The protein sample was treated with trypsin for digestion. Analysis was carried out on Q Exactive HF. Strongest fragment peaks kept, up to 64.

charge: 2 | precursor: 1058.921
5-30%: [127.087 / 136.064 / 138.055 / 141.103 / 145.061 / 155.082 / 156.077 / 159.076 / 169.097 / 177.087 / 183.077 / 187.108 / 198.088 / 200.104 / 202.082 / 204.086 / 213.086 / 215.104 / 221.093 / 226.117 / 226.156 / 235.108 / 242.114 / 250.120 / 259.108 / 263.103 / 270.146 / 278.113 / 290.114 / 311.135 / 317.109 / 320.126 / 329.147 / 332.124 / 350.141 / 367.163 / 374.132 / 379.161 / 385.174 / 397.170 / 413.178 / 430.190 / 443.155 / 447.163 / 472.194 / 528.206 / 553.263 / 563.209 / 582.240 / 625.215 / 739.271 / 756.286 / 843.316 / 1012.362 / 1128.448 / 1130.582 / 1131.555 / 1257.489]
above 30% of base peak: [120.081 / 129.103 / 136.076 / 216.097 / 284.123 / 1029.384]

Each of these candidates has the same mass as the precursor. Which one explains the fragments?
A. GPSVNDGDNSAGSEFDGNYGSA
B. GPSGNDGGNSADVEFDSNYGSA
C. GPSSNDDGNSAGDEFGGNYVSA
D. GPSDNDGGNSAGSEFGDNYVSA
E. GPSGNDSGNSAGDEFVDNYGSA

(B)

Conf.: very high
Ion assignments: immonium F at 120.081, a2 at 127.087, immonium Y at 136.076, b2 at 155.082, y2-H2O at 159.076, y2 at 177.087, y3-H2O at 216.097, b3 at 242.114, int DSN at 317.109, int SGND at 374.132, y4-H2O at 379.161, y4 at 397.170, b5 at 413.178, b6 at 528.206, b8-NH3 at 625.215, b9-NH3 at 739.271, b9 at 756.286, b10 at 843.316, b12-NH3 at 1012.362, b12 at 1029.384, b13 at 1128.448, b14 at 1257.489